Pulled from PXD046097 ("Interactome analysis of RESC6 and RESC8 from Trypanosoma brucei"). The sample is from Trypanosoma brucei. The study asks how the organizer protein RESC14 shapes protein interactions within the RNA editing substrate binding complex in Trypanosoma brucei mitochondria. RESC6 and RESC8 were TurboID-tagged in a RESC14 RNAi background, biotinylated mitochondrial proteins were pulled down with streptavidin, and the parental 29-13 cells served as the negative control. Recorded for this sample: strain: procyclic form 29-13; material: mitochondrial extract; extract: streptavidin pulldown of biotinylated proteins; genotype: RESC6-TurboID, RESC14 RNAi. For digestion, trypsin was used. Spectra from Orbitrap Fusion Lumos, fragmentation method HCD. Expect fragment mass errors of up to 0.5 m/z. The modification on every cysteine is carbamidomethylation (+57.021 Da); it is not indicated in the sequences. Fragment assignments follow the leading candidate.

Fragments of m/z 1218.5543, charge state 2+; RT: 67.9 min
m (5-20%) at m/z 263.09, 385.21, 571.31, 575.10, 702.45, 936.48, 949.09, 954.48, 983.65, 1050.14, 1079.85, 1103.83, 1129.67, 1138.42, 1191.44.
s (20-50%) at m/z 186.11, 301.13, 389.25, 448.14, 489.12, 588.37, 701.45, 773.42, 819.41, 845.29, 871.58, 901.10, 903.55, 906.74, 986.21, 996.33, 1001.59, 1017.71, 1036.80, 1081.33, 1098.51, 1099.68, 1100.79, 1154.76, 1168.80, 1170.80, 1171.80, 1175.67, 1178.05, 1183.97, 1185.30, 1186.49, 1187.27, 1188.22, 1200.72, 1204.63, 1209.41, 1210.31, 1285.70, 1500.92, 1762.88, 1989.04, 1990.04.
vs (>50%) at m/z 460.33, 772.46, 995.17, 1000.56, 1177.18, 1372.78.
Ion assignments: 389.25 [y3 +LEK], 460.33 [y4 +A], 588.37 [y5 +Q], 701.45 [y6 +L], 772.46 [y7 +A], 871.58 [y8 +V], 1000.56 [y9 +E], 1099.68 [y10 +V], 1170.80 [y11 +A], 1285.70 [y12 +D], 1372.78 [y13 +S], 1500.92 [y14 +Q], 1762.88 [y16 +DM[Oxidation]], 1989.04 [y18 +PE], 995.17 [y18²⁺], 186.11 [b2 +NA], 301.13 [b3 +D], 448.14 [b4 +M[Oxidation]], 936.48 [b8], 571.31 [y5-NH3], 983.65 [y9-NH3], 986.21 [y18-H2O²⁺], 1209.41 [precursor-H2O²⁺], 702.45 [y6+i], 773.42 [y7+i], 1001.59 [y9+i], 1100.79 [y10+i], 1171.80 [y11+i], 1990.04 [y18+i]
Peptide candidates:
* NADM[Oxidation]PEDM[Oxidation]QSDAVEVALQALEK | 99%
Modified residues: oxidation on M4 and oxidation on M8; Monoisotopic mass: 2435.0832 Da; Error: +4.4 ppm; Intensity explained: 55%; Taxon: Trypanosoma brucei; Observed mass: 2435.094 Da; Order not fixed by the main ion series: N1-A2, P5-E6, D7-M8, L20-K22